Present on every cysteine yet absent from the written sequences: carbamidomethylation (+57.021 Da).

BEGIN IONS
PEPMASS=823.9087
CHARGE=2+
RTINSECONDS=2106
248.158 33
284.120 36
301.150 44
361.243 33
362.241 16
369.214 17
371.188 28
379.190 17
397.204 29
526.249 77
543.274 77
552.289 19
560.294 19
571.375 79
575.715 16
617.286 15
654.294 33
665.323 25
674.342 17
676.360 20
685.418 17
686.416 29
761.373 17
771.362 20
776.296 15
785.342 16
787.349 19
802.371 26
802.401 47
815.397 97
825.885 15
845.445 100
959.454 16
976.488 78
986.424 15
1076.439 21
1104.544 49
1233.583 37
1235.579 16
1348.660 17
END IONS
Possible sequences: {"K[+43.0058]ELEQMCNPIITK": "probable, 85%", "[+43.0058]-KELEQMCNPIITK": "outside chance, 5%"}
The peaks do not settle the modification site.
Calculated monoisotopic mass: 1645.8168 Da
Intensity explained: 70%
Bonds covered: 9 of 12
Measured neutral mass: 1645.803 Da
Stretches of unproven order: K1-E2, P9-I10, T12-K13
Annotation for the first candidate: 248.158 y2+ | 361.243 y3+ | 571.375 y5+ | 685.418 y6+ | 845.445 y7+ | 976.488 y8+ | 1104.544 y9+ | 1233.583 y10+ | 301.150 b2+ | 543.274 b4+ | 802.371 b6+ | 1076.439 b8+ | 959.454 y8-NH3+ | 665.323 y11-NH3++ | 284.120 b2-NH3+ | 397.204 b3-NH3+ | 526.249 b4-NH3+ | 785.342 b6-NH3+ | 815.397 prec-NH3++ | 371.188 int. LEQ

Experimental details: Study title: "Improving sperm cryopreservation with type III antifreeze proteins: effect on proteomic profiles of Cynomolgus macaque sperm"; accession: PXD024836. The sample: organism: Macaca fascicularis; material: sperm. Digested with trypsin. For these measurements the instrument was timsTOF Pro.